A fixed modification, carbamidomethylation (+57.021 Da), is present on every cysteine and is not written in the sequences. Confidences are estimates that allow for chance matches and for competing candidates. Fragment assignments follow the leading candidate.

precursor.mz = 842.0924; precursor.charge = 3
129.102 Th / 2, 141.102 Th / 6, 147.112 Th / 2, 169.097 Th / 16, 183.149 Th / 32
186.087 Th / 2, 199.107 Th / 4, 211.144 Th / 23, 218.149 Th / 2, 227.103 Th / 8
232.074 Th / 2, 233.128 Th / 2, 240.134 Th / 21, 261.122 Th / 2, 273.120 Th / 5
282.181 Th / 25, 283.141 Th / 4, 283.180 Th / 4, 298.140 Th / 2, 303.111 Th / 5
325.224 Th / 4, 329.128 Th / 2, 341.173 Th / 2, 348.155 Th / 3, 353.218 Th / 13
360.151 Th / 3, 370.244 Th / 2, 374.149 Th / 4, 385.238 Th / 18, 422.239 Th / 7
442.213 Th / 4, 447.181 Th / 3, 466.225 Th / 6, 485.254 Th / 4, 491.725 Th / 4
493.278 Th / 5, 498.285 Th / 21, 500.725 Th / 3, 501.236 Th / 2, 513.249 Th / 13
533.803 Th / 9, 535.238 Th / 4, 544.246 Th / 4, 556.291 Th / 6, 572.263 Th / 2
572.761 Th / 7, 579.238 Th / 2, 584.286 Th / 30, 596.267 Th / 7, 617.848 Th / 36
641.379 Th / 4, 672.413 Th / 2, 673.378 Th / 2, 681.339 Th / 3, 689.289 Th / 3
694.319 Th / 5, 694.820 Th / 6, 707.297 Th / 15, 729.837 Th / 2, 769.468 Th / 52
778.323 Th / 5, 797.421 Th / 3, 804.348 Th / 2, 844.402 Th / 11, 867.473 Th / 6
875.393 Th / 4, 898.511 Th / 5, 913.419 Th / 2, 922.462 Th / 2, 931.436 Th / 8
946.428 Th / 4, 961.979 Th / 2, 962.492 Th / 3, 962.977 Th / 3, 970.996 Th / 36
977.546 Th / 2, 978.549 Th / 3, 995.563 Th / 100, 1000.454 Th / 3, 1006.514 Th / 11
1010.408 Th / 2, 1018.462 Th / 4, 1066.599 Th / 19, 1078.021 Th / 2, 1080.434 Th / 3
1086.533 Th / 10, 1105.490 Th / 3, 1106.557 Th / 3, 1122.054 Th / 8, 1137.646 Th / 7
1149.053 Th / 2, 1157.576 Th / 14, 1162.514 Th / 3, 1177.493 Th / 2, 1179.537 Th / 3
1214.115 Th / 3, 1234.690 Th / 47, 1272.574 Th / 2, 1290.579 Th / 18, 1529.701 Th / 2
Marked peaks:
147.112	y1
218.149	y2
672.413	y7
769.468	y8
385.238	y8^2
898.511	y9
995.563	y10
498.285	y10^2
1066.599	y11
533.803	y11^2
1137.646	y12
1234.690	y13
617.848	y13^2
797.421	y17^2
922.462	y19^2
970.996	y20^2
1006.514	y21^2
1086.533	y22^2
1122.054	y23^2
1157.576	y24^2
1214.115	y25^2
211.144	b2
282.181	b3
353.218	b4
513.249	b5
584.286	b6
681.339	b7
844.402	b8
931.436	b9
1018.462	b10
1105.490	b11
1162.514	b12
1290.579	b13
1529.701	b16
129.102	y1-H2O
977.546	y10-H2O
1078.021	y22-NH3^2
1149.053	y24-NH3^2
913.419	b9-H2O
1000.454	b10-H2O
1272.574	b13-H2O
183.149	a2
325.224	a4
485.254	a5
556.291	a6
141.102	int. AP-CO
169.097	int. AP
186.087	int. GQ
199.107	int. PE-CO
227.103	int. PE
232.074	int. AC
233.128	int. PY-CO
240.134	int. PAA
261.122	int. PY
273.120	int. SGQ
283.141	int. GQP
298.140	int. APE
303.111	int. AAC
329.128	int. CAP
348.155	int. PYS
360.151	int. SSGQ
374.149	int. AACA
579.238	int. PYSSSG
978.549	y10-H2O isotope
Best candidate: PLAACAPYSSSGQPAAPEPGGRLAAK - very high
Modifications: only the fixed ones
Formula: C109H174N32O35S
Monoisotopic mass: 2523.2540 Da
Precursor error: +0.5 ppm
Bond coverage: 21 of 25
Order not fixed by the main ion series: G20-A24

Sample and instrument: The sample: run type: standard. The experiment used HCD for fragmentation. Source: synthetic peptides.